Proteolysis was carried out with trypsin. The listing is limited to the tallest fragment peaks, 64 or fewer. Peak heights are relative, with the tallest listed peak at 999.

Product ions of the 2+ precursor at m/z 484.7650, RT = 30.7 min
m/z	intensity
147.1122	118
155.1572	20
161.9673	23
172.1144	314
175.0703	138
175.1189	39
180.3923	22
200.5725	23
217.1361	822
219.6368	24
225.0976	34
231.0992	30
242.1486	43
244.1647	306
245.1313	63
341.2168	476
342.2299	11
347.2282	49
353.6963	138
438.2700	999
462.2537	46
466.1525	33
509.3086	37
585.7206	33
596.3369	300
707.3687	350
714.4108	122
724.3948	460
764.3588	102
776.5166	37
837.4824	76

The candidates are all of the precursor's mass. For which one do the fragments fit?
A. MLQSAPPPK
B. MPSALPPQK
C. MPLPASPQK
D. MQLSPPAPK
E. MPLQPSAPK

MLQSAPPPK, choice A. Match counts for b and y ions: 10 for A, 2 for B, 2 for C, 5 for D and 3 for E.

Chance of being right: 99%
Ions assigned: {"y(1)": 147.11, "y(2)": 244.16, "y(3)": 341.22, "y(4)": 438.27, "y(4)^2": 219.64, "y(5)": 509.31, "y(6)": 596.34, "y(7)": 724.39, "y(8)": 837.48, "b(2)": 245.13, "y(7)-17": 707.37, "y(7)-18^2": 353.70, "a(2)": 217.14, "internal LQ": 242.15}